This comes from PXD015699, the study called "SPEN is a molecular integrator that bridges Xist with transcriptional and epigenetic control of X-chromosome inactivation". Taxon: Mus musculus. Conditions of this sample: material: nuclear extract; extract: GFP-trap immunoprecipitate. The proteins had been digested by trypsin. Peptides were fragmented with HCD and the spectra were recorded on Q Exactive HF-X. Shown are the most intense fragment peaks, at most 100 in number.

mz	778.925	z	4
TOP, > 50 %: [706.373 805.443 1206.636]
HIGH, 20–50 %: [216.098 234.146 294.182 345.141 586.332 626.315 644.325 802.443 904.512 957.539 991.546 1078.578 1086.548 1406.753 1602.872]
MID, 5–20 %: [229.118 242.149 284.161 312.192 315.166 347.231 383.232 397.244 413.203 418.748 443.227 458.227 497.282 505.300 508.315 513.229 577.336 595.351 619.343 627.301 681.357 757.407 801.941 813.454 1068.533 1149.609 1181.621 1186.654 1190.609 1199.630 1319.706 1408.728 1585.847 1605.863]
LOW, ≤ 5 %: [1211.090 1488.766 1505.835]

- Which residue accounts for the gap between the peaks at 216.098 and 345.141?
  The observed gap, 129.043, agrees with the residue mass of glutamate (E), 129.043.

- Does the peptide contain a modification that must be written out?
  None to report.

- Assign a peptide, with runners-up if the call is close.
  TNEISVIQSGGIPTLPVSLGASSVVSNGTISK, probability 99%

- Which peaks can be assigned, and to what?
  216.098: b2, 234.146: y2, 242.149: int(IQ), 284.161: int(PVS), 294.182: int(IPT-H2O), 312.192: int(IPT), 315.166: int(SGGI), 345.141: b3, 347.231: y3, 397.244: int(LPVS), 458.227: b4, 505.300: y5, 508.315: int(PTLPV), 595.351: int(PTLPVS), 619.343: y6, 626.315: b6-H2O, 627.301: b6-NH3, 644.325: b6, 706.373: y7, 757.407: b7, 801.941: y17++, 802.443: y17++ isotope, 805.443: y8, 904.512: y9, 957.539: y20++, 991.546: y10, 1068.533: b11-H2O, 1078.578: y11, 1086.548: b11, 1149.609: y12, 1181.621: b12-H2O, 1199.630: b12, 1206.636: y13, 1406.753: y15, 1505.835: y16, 1585.847: y17-NH3, 1602.872: y17

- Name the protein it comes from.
  Sal-like protein 4 (Sall4, Q8BX22), residues 994 to 1025.